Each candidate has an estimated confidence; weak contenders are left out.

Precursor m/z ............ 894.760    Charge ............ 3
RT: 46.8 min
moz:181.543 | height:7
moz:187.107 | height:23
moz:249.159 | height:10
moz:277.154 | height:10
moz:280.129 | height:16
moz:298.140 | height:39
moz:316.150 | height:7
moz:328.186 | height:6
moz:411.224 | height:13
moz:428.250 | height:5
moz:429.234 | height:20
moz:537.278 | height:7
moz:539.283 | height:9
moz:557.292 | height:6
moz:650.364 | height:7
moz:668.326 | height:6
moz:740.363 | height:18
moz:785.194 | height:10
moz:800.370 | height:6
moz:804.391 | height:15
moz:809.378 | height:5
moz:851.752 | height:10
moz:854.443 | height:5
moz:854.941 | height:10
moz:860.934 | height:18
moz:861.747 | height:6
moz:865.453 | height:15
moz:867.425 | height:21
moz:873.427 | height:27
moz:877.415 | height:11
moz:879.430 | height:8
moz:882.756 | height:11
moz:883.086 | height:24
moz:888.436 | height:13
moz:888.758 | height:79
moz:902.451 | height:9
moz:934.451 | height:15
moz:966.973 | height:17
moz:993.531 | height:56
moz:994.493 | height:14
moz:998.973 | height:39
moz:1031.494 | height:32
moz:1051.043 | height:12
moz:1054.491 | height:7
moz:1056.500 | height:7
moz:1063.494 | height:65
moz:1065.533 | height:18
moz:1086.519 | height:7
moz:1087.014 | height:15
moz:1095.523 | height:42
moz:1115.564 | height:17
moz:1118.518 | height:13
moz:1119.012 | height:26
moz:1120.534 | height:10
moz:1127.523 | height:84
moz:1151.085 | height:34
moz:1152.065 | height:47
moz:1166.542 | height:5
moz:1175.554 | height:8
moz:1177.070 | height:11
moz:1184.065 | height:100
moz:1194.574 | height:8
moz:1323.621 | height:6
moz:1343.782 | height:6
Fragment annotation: 537.28 y4, 650.36 y5, 865.45 y7, 994.49 y8, 1065.53 y9, 1194.57 y10, 1323.62 y11, 740.36 y12^2+, 804.39 y13^2+, 860.93 y14^2+, 934.45 y15^2+, 998.97 y16^2+, 1063.49 y17^2+, 1127.52 y18^2+, 1184.07 y19^2+, 851.75 y20^3+, 316.15 b2, 429.23 b3, 557.29 b4, 809.38 b12^2+, 902.45 y15-64^2+, 966.97 y16-64^2+, 1031.49 y17-64^2+, 1054.49 y17-18^2+, 1095.52 y18-64^2+, 1118.52 y18-18^2+, 1119.01 y18-17^2+, 1152.07 y19-64^2+, 1175.55 y19-17^2+, 298.14 b2-18, 411.22 b3-18, 539.28 b4-18, 668.33 b5-18, 800.37 b12-18^2+, 873.43 precursor-64^3+, 888.76 precursor-18^3+, 428.25 K(cm)LQ internal
Candidates:
* EK(cm)LQEEM(ox)LQREEAENTLQSFR | more likely than not, 75%
Observed mass: 2681.258 Da

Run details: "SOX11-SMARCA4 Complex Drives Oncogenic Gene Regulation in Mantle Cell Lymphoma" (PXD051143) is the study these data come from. This one is from Homo sapiens. The sample: strain: JVM2; material: nuclear protein extract; genotype: BioID2 only (control); treatment: doxycycline 0.1 ug/mL and biotin 50 uM; time: 24 h; extract: streptavidin pull-down of biotinylated proteins. Digestion was done with trypsin. Peptides were fragmented with HCD and the spectra were recorded on Orbitrap Fusion Lumos.